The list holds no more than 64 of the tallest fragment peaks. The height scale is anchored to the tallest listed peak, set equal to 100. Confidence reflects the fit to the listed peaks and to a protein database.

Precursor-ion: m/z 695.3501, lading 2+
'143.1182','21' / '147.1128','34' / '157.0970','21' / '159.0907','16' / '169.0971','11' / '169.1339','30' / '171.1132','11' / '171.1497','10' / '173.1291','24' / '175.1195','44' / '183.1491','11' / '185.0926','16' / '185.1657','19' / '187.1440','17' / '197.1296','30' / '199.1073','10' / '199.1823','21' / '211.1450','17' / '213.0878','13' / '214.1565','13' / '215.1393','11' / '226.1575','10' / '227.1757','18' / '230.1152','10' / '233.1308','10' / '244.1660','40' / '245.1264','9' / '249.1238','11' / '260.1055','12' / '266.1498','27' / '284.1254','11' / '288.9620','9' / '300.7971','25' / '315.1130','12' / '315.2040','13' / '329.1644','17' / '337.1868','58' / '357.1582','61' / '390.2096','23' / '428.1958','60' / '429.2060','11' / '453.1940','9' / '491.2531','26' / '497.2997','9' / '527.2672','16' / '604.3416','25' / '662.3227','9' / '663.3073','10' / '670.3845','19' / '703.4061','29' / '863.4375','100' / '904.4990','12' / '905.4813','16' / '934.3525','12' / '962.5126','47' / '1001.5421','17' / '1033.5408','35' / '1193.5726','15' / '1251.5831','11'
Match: [+26.0157]-LGC[+57.0215]AVC[+57.0215]VLTGASR [90%]
Modified residues: an acetaldehyde adduct on the N-terminus, carbamidomethylation on C3 and carbamidomethylation on C6
Error: -3.4 ppm
Bond coverage: 9 of 12
Source protein: Sepiapterin reductase (Spr, P18297)
Residues: 6-18
Taxon: Rattus norvegicus
Precursor neutral mass: 1388.686 Da
Identified fragments:
AV-CO internal	143.12
a2	169.13
AV internal	171.11
y1	175.12
LT-CO internal	187.14
b2	197.13
LT internal	215.14
TGA internal	230.12
y2-NH3	245.13
VC[+57.0215] internal	260.11
a3	329.16
b3	357.16
y4	390.21
b4	428.20
y5	491.25
b5	527.27
y6	604.34
y7	703.41
y8	863.44
y9	962.51
y10	1033.54
y11	1193.57

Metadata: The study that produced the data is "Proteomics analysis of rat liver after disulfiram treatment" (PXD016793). Source organism: Rattus norvegicus. Experimental condition: strain: Sprague-Dawley; material: liver; treatment: disulfiram; dose: 100 mg/kg body weight; medium: standard diet; time: 12 weeks. Digestion enzyme: trypsin. Acquisition: HCD on Q Exactive.